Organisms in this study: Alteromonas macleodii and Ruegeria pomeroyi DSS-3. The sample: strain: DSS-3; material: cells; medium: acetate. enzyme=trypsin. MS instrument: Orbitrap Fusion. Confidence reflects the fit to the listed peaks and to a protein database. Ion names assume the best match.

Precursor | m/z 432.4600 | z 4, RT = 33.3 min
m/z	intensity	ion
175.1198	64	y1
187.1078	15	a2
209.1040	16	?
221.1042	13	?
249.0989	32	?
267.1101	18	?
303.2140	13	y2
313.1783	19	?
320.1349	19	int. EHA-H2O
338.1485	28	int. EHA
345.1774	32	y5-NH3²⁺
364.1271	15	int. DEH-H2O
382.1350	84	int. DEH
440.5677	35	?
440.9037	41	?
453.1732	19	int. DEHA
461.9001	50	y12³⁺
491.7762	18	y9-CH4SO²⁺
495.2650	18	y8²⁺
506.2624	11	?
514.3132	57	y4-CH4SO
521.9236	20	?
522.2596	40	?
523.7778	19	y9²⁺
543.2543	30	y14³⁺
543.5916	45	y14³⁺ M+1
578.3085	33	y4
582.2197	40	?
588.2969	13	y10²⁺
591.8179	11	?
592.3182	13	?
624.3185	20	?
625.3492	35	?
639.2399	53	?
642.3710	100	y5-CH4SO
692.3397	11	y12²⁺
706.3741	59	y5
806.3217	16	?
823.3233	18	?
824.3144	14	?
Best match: VDEHAEGPSVQM(+15.99)QKR
Chance of being right: 99%
Mods: oxidation on M12
Formula: C70H115N23O26S
Precursor error: +0.3 ppm
Matched intensity: 62%
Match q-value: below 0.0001
Taxon: Ruegeria pomeroyi
Neutral mass: 1725.811 Da